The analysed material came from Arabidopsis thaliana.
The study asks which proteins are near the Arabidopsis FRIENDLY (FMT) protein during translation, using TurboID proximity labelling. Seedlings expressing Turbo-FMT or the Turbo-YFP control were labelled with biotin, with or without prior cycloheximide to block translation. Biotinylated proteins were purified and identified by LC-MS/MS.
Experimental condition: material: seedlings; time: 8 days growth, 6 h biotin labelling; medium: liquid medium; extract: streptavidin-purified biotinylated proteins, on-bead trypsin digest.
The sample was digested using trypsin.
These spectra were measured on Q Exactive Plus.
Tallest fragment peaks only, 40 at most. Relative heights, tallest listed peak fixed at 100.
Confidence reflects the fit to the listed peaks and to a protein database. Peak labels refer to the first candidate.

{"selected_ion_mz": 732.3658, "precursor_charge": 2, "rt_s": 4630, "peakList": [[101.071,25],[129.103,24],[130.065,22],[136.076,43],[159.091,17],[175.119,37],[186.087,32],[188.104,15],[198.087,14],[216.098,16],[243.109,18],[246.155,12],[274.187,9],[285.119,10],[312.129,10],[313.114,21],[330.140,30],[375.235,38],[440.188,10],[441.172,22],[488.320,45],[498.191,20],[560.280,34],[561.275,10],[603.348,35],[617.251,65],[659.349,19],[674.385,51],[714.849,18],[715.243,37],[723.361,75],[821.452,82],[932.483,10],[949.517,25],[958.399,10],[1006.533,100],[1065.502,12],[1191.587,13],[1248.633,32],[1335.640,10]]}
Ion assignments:
1006.533 y9
821.452 y7
723.361 precursor-H2O++
674.385 y6
488.320 y4
375.235 y3
175.119 y1
603.348 y5
1248.633 y12
186.087 int. GQ
330.140 b4
949.517 y8
101.071 a1
441.172 b5-NH3
313.114 b4-NH3
498.191 b6-NH3
243.109 int. GGQ
216.098 b2
188.104 a2
198.087 b2-H2O
958.399 b10-H2O
440.188 b5-H2O
932.483 y8-NH3
312.129 b4-H2O
274.187 y2
Call: QSGGQGQFADITVR (99%)
Modified residues: none; Chemical formula: C61H98N20O22; Calculated monoisotopic mass: 1462.7165 Da; Matched intensity: 69%; Cleavages seen: 11 of 13; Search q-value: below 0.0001; Order not fixed by the main ion series: Q1-S2